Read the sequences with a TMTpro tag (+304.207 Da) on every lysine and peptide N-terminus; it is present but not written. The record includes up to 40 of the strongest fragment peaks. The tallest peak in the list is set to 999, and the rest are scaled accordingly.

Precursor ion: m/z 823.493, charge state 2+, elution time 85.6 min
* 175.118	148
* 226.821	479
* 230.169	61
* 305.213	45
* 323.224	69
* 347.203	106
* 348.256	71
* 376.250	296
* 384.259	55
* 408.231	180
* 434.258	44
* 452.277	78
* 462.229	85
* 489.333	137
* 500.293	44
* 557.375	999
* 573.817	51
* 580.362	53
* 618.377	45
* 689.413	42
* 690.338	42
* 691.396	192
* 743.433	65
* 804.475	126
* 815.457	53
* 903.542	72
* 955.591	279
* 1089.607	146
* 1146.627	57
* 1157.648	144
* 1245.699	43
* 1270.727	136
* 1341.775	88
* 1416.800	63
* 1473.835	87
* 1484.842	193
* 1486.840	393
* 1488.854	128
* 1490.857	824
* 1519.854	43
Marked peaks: y1 +R (175.118), y5 (557.375), y7 +AD (743.433), y9 +LV (955.591), y11 +SD (1157.648), y12 +I (1270.727), b1 +A (376.250), b2 +I (489.333), b4 +SD (691.396), b5 +L (804.475), b6 +V (903.542), b8 +AD (1089.607), b9 +G (1146.627), b10 +V (1245.699), y3-NH3 (384.259), a1 (348.256), whole tag (305.213)
Likeliest peptide: AISDLVADGVLIR (prob. 99%)
PTMs: only the fixed ones
Calculated monoisotopic mass: 1644.9735 Da
Share of listed intensity explained: 48%
Precursor neutral mass: 1644.971 Da
Residues the ladder does not order: S3-D4, A7-D8

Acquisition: The proteins underwent trypsin digestion. Instrument | Orbitrap Fusion Lumos.